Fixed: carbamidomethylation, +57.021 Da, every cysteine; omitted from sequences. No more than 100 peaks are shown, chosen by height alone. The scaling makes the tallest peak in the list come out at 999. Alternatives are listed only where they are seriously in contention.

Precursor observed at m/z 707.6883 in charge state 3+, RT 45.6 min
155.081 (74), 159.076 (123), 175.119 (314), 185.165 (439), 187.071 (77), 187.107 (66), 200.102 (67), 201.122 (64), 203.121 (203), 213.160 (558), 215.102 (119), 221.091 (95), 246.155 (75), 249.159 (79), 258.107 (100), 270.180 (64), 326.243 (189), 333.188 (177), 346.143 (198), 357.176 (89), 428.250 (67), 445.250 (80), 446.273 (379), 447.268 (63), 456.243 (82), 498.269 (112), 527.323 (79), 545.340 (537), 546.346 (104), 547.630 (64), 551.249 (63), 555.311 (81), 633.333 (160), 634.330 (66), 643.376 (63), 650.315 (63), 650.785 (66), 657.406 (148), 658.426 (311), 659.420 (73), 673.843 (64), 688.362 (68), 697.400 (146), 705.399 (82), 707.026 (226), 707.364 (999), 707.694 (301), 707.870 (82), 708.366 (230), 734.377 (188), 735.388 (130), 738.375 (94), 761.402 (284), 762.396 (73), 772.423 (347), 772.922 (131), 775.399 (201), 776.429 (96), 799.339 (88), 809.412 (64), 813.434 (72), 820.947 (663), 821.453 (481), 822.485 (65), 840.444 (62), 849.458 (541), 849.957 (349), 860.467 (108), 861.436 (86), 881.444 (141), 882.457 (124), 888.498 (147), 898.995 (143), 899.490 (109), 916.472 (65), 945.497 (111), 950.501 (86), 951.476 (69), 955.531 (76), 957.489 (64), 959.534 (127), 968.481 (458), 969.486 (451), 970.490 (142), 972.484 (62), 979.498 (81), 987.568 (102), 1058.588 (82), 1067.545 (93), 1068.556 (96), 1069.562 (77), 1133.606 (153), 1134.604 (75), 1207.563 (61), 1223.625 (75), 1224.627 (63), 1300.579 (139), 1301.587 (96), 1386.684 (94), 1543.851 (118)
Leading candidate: YGGTEVKYSGEEYLVLSAR
Posterior probability: 0.99
Alternatives: -
Error: +0.2 ppm
Intensity explained: 17%
Bonds covered: 11 of 18
Source protein: Co-chaperonin GroES (groS, Q0RRM0)
Protein's organism: Frankia alni
Residues the ladder does not order: G3-K7, S9-E12
Fragment ions:
y1: 175.119
b2: 221.091
y2: 246.155
y3: 333.188
y4: 446.273
y5: 545.340
y5 M+1: 546.346
y17+++: 634.330
b12++: 650.785
y6: 658.426
y18++: 979.498
y11: 1223.625
y11 M+1: 1224.627
b12: 1300.579
b12 M+1: 1301.587
y12: 1386.684
Another precursor seems to contribute: VDMVSFTGSTGVGR (2+, m/z 706.85): b2 215.102, b3 346.143, y7 633.333, y8 734.377, y9 881.444, y10 968.481, y11 1067.545

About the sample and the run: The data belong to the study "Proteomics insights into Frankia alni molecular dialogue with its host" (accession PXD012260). Derived from Frankia alni ACN14a. Sample conditions: strain: ACN14a. The protease used was trypsin. The experiment used Q Exactive as its mass spectrometer.